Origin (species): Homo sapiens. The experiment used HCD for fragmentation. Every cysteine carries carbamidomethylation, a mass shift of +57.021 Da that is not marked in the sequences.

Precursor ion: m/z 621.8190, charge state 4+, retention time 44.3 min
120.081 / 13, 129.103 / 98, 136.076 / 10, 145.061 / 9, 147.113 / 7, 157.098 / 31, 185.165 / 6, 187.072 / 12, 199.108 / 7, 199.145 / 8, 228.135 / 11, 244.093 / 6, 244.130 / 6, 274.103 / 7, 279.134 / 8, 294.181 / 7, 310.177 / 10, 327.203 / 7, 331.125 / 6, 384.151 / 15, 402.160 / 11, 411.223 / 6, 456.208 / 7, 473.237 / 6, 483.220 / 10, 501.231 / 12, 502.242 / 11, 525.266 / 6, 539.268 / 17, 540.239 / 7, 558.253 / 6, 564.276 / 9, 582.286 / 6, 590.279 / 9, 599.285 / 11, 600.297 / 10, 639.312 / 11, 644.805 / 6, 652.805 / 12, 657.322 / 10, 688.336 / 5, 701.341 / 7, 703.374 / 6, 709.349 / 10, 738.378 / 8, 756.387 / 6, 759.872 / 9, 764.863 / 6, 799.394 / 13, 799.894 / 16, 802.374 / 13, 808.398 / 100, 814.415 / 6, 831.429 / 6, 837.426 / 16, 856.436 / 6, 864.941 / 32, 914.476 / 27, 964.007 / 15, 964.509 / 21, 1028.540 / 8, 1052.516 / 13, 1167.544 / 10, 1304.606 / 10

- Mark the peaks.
  y1 at 147.113 | y2 at 310.177 | y3 at 411.223 | y4 at 525.266 | y5 at 688.336 | y6 at 802.374 | y8 at 1052.516 | y9 at 1167.544 | y10 at 1304.606 | y10++ at 652.805 | y11++ at 709.349 | y11+++ at 473.237 | y12++ at 759.872 | y13++ at 808.398 | y13+++ at 539.268 | y14++ at 864.941 | y15++ at 914.476 | y16++ at 964.007 | b2 at 157.098 | b3 at 244.130 | b7 at 558.253 | b8 at 657.322 | b9 at 756.387 | y13-H2O++ at 799.394 | b7-H2O at 540.239 | b8-H2O at 639.312 | b9-H2O at 738.378 | a2 at 129.103 | int(SG) at 145.061 | int(GE) at 187.072 | int(PT) at 199.108 | int(VV) at 199.145 | int(IN) at 228.135 | int(GEG) at 244.093 | int(SGE) at 274.103 | int(GAVV) at 327.203 | int(SGEG) at 331.125 | int(PTIHD) at 564.276 | int(PTIHDH) at 701.341 | imm Y at 136.076 | y13-H2O++ isotope at 799.894 | y16++ isotope at 964.509

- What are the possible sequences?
  GVSGEGAVVLPTIHDHINYNTYK
Confidence: 99%

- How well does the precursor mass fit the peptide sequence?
  The theoretical value, m/z 621.8184, yields a relative error of +1.0 ppm.